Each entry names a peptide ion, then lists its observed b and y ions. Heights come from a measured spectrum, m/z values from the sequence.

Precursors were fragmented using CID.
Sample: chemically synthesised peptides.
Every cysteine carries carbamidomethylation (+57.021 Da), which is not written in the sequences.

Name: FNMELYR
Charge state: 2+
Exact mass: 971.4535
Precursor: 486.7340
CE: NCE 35
m/z (Th), Intensity, annotation
711.349, 100, y5
262.119, 55, b2
580.309, 43, y4
451.266, 33, y3
338.182, 21, y2
393.159, 12, b3
825.392, 10, y6
522.202, 7, b4
175.119, 6, y1
356.178, 5, y5²⁺
635.286, 5, b5
798.349, 3, b6
413.200, 2, y6²⁺

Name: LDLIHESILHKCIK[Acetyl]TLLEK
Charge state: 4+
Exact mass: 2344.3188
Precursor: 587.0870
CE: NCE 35
m/z (Th), Intensity, annotation
706.410, 100, y17³⁺
744.752, 99, y18³⁺
631.021, 70, y15³⁺
668.715, 37, y16³⁺
656.376, 21, y10²⁺
712.918, 11, y11²⁺
475.615, 8, y11³⁺
812.976, 8, y13²⁺
877.498, 8, y14²⁺
946.027, 7, y15²⁺
342.202, 6, b3
542.320, 6, y13³⁺
733.745, 6, b18³⁺
229.118, 5, b2
502.324, 5, y4
603.371, 5, y5
437.920, 4, y10³⁺
721.388, 4, b6
773.477, 4, y6
389.239, 3, y3
513.309, 3, y12³⁺
690.731, 3, b17³⁺
769.460, 3, y12²⁺
808.420, 3, b7
921.504, 3, b8
922.509, 3, b15²⁺
276.155, 2, y2
455.286, 2, b4
523.799, 2, y8²⁺
650.375, 2, b11²⁺
653.036, 2, b16³⁺
730.390, 2, b12²⁺
786.932, 2, b13²⁺
979.051, 2, b16²⁺
1046.591, 2, y8
461.256, 1, b8²⁺
581.659, 1, b14³⁺
615.341, 1, b15³⁺
886.561, 1, y7
1034.588, 1, b9
1035.593, 1, b17²⁺

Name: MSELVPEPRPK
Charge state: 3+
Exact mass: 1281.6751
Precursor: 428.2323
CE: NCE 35
m/z (Th), Intensity, annotation
576.325, 100, y10²⁺
532.809, 90, y9²⁺
362.211, 64, y6²⁺
723.415, 24, y6
497.319, 22, y4
249.163, 20, y4²⁺
468.287, 20, y8²⁺
411.745, 19, y7²⁺
560.275, 17, b5
219.080, 16, b2
461.206, 12, b4
348.122, 5, b3
244.166, 2, y2
568.792, 2, b10²⁺
626.362, 2, y5
657.328, 2, b6
786.370, 2, b7
400.267, 1, y3